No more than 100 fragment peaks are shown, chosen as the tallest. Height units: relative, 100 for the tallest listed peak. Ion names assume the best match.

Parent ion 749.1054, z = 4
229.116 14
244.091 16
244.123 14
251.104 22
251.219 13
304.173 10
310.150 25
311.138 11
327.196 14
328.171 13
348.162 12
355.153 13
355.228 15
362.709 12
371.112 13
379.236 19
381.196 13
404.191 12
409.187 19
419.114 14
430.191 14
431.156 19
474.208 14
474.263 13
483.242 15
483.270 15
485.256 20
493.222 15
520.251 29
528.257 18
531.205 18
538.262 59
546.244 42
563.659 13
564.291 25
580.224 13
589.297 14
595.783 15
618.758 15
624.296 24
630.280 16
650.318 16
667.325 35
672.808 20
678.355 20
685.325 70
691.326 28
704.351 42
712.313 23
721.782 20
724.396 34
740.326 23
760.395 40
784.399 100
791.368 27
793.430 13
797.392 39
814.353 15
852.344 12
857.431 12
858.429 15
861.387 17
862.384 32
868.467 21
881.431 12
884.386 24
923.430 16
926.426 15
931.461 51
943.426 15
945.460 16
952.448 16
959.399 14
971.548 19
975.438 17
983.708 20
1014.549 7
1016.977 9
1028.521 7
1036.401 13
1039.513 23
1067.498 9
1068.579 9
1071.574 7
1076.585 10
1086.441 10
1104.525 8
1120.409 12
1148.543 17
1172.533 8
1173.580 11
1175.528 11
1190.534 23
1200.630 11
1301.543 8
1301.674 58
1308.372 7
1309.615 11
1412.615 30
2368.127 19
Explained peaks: a3 (310.150), y3 (409.187), internal-NDSL (430.191), b5-18 (520.251), b5 (538.262), y4 (546.244), b10-18^2 (564.291), y10^2 (595.783), b12-18^2 (650.318), b6-18 (667.325), b6 (685.325), b7 (784.399), y7-64 (797.392), y7 (861.387), y8-64 (926.426), b8 (931.461), y18-64^2 (943.426), y18^2 (975.438), y9-64 (1039.513), y10-18 (1172.533), y10 (1190.534)
Candidate: HAELSFVFLTDGVTGNDSLEESVHSM[Oxidation]R (probable, 90%)
PTMs: oxidation on M26; Elemental formula: C128H197N35O46S; Monoisotopic mass: 2992.3873 Da; Error: +1.7 ppm; Explained intensity: 33%; Neutral mass: 2992.392 Da

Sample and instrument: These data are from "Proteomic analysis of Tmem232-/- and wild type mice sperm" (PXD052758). Organism of origin: Mus musculus. The sample: material: sperm from caudal epididymis; time: 8 weeks old; multiplexed genotypes: Tmem232 knockout and wild type. Protease: trypsin. The spectra were recorded on timsTOF Pro. Note that fragments of known charge are reported as if singly charged.